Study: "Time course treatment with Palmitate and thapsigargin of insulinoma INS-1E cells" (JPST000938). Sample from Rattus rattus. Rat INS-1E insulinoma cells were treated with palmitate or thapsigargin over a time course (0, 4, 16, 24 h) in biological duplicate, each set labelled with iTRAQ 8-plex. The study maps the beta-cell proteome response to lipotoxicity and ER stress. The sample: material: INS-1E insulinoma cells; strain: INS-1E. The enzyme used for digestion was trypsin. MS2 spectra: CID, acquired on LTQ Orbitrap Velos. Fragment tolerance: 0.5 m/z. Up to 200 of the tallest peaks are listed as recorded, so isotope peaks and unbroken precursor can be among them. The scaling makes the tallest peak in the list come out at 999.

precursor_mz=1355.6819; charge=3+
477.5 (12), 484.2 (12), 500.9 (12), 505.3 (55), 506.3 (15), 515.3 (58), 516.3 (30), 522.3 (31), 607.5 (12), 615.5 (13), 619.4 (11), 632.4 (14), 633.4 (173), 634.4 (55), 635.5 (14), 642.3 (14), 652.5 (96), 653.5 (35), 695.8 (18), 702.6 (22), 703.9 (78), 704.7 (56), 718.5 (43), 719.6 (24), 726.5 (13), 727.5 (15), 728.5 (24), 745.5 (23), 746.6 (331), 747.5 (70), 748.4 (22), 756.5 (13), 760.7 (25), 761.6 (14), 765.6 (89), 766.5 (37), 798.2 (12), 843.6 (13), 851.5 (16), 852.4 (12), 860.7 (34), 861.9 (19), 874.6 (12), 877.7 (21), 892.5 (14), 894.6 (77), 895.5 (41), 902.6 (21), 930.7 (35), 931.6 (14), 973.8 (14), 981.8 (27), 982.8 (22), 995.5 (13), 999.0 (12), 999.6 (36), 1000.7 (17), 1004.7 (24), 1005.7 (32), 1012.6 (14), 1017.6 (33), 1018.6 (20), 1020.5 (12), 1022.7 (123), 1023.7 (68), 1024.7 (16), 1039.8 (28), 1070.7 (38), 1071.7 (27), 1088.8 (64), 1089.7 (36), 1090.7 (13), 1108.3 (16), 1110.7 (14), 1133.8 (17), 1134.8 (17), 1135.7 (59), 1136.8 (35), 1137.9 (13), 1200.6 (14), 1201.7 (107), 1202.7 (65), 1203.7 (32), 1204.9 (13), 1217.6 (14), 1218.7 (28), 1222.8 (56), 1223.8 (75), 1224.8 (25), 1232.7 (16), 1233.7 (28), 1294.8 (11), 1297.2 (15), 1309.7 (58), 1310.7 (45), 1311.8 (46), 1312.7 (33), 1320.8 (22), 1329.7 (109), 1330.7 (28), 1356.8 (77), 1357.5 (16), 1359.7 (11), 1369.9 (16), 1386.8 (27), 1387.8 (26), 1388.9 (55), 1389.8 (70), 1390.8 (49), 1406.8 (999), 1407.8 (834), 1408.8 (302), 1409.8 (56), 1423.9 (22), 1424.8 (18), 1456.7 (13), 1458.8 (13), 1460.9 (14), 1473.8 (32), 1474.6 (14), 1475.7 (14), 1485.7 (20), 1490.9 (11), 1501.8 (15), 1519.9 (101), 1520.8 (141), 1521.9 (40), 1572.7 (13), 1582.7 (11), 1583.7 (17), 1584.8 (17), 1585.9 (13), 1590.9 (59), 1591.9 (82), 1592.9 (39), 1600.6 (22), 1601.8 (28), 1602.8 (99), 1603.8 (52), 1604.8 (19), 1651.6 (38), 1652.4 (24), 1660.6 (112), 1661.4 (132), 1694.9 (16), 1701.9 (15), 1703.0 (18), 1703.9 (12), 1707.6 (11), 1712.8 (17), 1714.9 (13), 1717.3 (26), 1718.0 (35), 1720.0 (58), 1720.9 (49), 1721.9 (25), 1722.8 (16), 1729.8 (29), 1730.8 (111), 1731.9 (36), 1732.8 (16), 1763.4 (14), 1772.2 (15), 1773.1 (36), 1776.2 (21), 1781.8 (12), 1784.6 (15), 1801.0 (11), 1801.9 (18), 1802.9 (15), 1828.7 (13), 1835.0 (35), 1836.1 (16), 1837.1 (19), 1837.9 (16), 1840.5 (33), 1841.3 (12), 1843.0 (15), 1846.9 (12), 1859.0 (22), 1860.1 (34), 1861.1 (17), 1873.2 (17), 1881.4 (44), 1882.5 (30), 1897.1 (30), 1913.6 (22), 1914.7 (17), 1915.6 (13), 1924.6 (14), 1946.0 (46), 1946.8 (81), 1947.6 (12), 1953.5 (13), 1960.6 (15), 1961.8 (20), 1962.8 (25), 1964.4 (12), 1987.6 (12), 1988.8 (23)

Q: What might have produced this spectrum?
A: [iTRAQ8plex]-AEQLPSSALQGSEQQEDQDEALPSSIQELHQLVR
Confidence: 99%

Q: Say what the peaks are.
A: 1406.8 = y12, 1407.8 = y12 iso1, 746.6 = b4, 633.4 = b3, 1022.7 = y8, 1660.6 = y30++, 1730.8 = b14, 1329.7 = b10, 1201.7 = b9, 1519.9 = y13, 1602.8 = b13 or y29-H2O++, 652.5 = y5, 765.6 = y6, 894.6 = y7, 1023.7 = y8 iso1, 1202.7 = b9 iso1, 1135.7 = y9, 1590.9 = y14, 1720.0 = y15, 1309.7 = y11, 515.3 = y4, 1222.8 = y10, 505.3 = b2, 1720.9 = y15 iso1, 1310.7 = y11 iso1, 895.5 = y7 iso1, 766.5 = y6 iso1, 999.6 = b7-H2O, 1731.9 = b14 iso1, 1136.8 = y9 iso1, 653.5 = y5 iso1, 1835.0 = y16, 1017.6 = b7, 1473.8 = b12, 1330.7 = b10 iso1, 1386.8 = b11, 1387.8 = b11 iso1, 1859.0 = b15, 1018.6 = b7 iso1, 1000.7 = b7-H2O iso1, 1836.1 = y16 iso1, 506.3 = b2 iso1, 1474.6 = b12 iso1

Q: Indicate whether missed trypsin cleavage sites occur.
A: No missed cleavages.

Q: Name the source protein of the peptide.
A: Rab GTPase-binding effector protein 2 (Rabep2, Q62835, Rattus norvegicus), residues 374 to 407.

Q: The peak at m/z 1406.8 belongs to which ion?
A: For m/z 1406.8, the assignment is y12: the last 12 residues (PSSIQELHQLVR), charge 1+.